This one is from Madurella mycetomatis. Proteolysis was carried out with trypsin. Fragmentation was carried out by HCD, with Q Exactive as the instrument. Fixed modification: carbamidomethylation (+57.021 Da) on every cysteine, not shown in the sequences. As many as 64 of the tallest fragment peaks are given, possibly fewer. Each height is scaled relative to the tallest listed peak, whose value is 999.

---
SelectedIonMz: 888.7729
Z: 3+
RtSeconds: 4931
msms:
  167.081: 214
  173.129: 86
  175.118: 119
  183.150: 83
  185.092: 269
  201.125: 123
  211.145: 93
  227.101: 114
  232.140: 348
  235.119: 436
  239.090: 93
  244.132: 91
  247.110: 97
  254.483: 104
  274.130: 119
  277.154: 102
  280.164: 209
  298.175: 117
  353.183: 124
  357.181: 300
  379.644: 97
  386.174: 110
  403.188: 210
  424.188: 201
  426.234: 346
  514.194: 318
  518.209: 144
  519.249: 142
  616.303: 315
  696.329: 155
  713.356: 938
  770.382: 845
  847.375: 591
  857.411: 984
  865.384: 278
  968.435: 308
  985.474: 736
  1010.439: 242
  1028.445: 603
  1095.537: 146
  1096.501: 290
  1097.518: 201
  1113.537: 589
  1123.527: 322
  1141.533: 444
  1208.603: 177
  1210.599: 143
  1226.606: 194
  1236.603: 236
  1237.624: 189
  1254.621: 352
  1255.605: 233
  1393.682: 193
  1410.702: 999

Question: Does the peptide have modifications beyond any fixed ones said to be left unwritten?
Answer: No modification to report.

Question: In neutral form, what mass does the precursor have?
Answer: 2663.297 Da; that is (m/z − 1.00728) times 3.

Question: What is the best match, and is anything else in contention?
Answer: HPWDDITYLLPSLQQSGPPGTEGR [99%]

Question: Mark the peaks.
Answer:
167.081,int(PS-H2O)
173.129,int(SL-CO)
175.118,y1
183.150,int(LP-CO)
185.092,int(PS)
201.125,int(SL)
211.145,int(LP)
232.140,y2
235.119,b2
277.154,int(YL)
280.164,int(LPS-H2O)
298.175,int(LPS)
353.183,int(PPGT)
357.181,y7^2
403.188,b3-H2O
424.188,b7-H2O^2
426.234,int(PSLQ)
514.194,int(PWDD)
518.209,b4-H2O
519.249,y5
616.303,y6
696.329,y7-NH3
713.356,y7
770.382,y8
847.375,b7-H2O
857.411,y9
865.384,b7
968.435,y10-NH3
985.474,y10
1010.439,b8-H2O
1028.445,b8
1095.537,y11-H2O
1096.501,y11-NH3
1113.537,y11
1123.527,b9-H2O
1141.533,b9
1208.603,y12-H2O
1226.606,y12
1236.603,b10-H2O
1254.621,b10
1255.605,y23-NH3^2
1393.682,y14-NH3
1410.702,y14

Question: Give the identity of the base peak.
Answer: m/z 1410.702 represents y14, namely the last 14 residues (PSLQQSGPPGTEGR), charge 1+.

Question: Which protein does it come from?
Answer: ATP citrate synthase (MMYC01_202379, A0A175W850), residues 636 to 659.

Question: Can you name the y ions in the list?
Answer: y1, y2, y5, y6, y7, y8, y9, y10, y11, y12 and y14.

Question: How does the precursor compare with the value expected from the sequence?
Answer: m/z (calc) = 888.7733; error = -0.4 ppm.